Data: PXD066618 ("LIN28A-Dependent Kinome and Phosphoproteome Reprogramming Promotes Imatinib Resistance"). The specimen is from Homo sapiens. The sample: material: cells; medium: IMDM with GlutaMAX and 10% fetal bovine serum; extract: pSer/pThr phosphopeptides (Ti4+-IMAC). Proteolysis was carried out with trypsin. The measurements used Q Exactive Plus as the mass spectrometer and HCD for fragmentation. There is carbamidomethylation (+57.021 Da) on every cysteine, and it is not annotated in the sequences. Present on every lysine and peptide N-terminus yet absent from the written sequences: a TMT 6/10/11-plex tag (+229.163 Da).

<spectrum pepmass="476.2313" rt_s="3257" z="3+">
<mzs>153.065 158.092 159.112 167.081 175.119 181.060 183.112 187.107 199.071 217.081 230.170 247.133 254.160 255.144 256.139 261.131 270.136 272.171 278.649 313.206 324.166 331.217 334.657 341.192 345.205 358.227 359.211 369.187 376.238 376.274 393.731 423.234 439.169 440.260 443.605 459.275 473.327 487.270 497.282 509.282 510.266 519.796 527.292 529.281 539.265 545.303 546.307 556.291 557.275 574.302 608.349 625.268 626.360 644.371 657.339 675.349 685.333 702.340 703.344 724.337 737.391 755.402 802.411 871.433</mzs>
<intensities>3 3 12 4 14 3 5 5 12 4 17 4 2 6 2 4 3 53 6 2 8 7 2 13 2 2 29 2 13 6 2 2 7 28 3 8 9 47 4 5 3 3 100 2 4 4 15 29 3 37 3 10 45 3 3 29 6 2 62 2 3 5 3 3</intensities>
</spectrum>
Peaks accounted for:
| m/z | ion |
|---|---|
| 175.119 | y1+ +R |
| 272.171 | y2+ +P |
| 439.169 | y3+ +S[+79.9663] |
| 625.268 | y5+ +SV |
| 724.337 | y6+ +V |
| 359.211 | b1+ +E |
| 487.270 | b2+ +Q |
| 574.302 | b3+ +S |
| 703.344 | b4+ +E |
| 802.411 | b5+ +V |
| 158.092 | y1-NH3+ |
| 254.160 | y2-H2O+ |
| 255.144 | y2-NH3+ |
| 341.192 | y3-H3PO4+ |
| 440.260 | y4-H3PO4+ |
| 527.292 | y5-H3PO4+ |
| 626.360 | y6-H3PO4+ |
| 755.402 | y7-H3PO4+ |
| 556.291 | b3-H2O+ |
| 557.275 | b3-NH3+ |
| 685.333 | b4-H2O+ |
| 871.433 | b6-H2O+ |
| 331.217 | a1+ |
| 459.275 | a2+ |
| 546.307 | a3+ |
| 675.349 | a4+ |
| 159.112 | internal-VS-CO |
| 187.107 | internal-VS |
| 199.071 | internal-SE-H2O |
| 217.081 | internal-SE |
| 230.170 | intact tag |
Peptide matches:
1) EQSEVSVS[+79.9663]PR (0.99)
Modifications: phosphorylation on S8 | Elemental formula: C53[13C]4H97N15[15N]O24P | Monoisotopic mass: 1425.6704 Da | Intensity explained: 83% | Bond coverage: 8 of 9 | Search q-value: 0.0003 | Protein's organism: Homo sapiens | Measured neutral mass: 1425.672 Da | Order not shown by the fragments: S6-V7